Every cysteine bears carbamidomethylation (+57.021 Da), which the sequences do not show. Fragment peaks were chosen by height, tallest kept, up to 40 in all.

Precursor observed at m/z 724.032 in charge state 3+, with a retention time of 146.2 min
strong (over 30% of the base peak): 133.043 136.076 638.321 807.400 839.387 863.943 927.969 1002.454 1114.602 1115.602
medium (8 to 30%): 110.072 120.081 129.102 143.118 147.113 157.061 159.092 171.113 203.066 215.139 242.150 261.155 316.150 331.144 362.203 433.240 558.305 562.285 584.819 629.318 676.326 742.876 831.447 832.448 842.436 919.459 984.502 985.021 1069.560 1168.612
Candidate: SDLQLERINVYYNEATGGK, probability 99%
Modified residues: none
Calculated monoisotopic mass: 2169.0702 Da
Organism: Homo sapiens
Residues whose order the peaks leave open: S1-D2, I8-N9
Peak assignments: y1 (147.113), y3 (261.155), y4 (362.203), y5 (433.240), y6 (562.285), y7 (676.326), y8 (839.387), y9 (1002.454), y13^2 (742.876), y14^2 (807.400), y15^2 (863.943), y16^2 (927.969), y17^2 (984.502), b2 (203.066), b3 (316.150), b7 (842.436), b9 (1069.560), b10^2 (584.819), y1-18 (129.102), y16-17^2 (919.459), int. LQ (242.150), imm. Y (136.076)

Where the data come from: Biological source: Homo sapiens. Peptides were fragmented with HCD.